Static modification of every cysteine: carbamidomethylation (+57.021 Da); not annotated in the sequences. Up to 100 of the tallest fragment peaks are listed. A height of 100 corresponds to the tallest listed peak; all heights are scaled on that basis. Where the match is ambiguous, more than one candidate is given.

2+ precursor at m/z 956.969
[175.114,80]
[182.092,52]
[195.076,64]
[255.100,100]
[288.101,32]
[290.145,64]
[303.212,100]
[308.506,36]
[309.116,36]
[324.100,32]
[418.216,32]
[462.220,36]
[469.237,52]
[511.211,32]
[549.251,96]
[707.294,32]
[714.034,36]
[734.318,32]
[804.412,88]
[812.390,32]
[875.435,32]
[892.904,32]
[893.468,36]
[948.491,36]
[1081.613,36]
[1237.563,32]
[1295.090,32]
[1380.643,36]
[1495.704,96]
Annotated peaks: 303.212 y2 +RK, 549.251 b4, 1380.643 b12, 1495.704 b13 +D, 812.390 y14-H2O++
Candidates, best first: {"DRYNPSVAINSYDDRK": "probable"}
Mods: none
Calculated monoisotopic mass: 1911.9075 Da
Explained intensity: 25%

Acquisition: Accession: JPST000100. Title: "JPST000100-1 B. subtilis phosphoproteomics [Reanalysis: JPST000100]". Organism of origin: Bacillus subtilis. Experimental condition: extract: phosphopeptide enrichment. Digestion was done with trypsin. Tandem mass spectra were obtained on TripleTOF 5600.